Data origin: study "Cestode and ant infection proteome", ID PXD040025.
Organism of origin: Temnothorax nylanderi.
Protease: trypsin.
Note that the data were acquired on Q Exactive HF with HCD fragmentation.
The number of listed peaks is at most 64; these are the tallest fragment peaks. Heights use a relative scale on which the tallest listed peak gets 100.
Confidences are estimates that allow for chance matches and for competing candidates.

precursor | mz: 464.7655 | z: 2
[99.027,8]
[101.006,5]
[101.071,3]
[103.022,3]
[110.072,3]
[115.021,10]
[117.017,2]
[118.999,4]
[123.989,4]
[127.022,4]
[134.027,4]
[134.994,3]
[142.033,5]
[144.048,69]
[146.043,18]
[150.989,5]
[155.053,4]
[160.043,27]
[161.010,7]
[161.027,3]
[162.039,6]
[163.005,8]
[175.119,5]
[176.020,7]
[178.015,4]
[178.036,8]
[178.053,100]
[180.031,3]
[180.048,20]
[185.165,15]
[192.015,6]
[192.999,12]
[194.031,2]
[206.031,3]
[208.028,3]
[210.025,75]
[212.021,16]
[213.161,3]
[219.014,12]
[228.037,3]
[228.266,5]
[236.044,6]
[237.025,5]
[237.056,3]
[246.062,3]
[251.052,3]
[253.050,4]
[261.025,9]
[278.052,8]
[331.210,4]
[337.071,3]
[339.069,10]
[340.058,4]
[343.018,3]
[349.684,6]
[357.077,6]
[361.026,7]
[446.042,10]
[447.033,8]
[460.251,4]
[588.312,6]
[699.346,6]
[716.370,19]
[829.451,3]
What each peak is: 175.119: y1+; 331.210: y3+; 460.251: y4+; 588.312: y5+; 716.370: y6+; 829.451: y7+; 213.161: b2+; 699.346: y6-NH3+; 349.684: y6-H2O++; 185.165: a2+; 101.071: imm(Q)
Suggested sequence: VIQQEGVR
Confidence: high
Mods: none; Calculated mass: 927.5138 Da; Precursor mass error: +2.9 ppm; Explained intensity: 11%; Bond coverage: 6 of 7; Neutral mass: 927.516 Da; Order taken from the database: G6-V7